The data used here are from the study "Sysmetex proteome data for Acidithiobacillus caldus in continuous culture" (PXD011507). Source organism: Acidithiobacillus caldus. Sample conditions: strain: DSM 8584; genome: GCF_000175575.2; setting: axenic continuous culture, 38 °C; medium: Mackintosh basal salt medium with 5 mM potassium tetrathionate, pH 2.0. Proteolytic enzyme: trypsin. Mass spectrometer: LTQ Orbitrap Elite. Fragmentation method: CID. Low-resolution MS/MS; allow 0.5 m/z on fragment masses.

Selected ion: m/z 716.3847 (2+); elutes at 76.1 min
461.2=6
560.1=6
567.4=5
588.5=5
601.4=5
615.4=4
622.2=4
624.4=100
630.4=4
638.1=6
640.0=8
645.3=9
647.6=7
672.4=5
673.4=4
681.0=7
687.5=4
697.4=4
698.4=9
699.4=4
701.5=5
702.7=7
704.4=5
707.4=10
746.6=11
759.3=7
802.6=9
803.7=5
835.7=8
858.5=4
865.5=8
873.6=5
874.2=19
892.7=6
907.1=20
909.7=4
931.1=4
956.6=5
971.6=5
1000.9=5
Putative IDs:
1) AIPWVFAWAQSR 0.90
Modifications: none; Elemental formula: C70H98N18O15; Calculated mass: 1430.7459 Da; Matched intensity: 39%; Bond coverage: 3 of 11; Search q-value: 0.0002; Protein match: Phosphoenolpyruvate carboxylase (ppc, A0A1E7YJ84); Taxon: Acidithiobacillus caldus; Residues the ladder does not order: A1-I2, P3-V5, F6-W8, A9-R12
Labelled peaks: y4 (461.2); y7 (865.5); y10^2 (624.4); b5 (567.4); b8 (971.6); y5-NH3 (630.4); precursor-H2O^2 (707.4)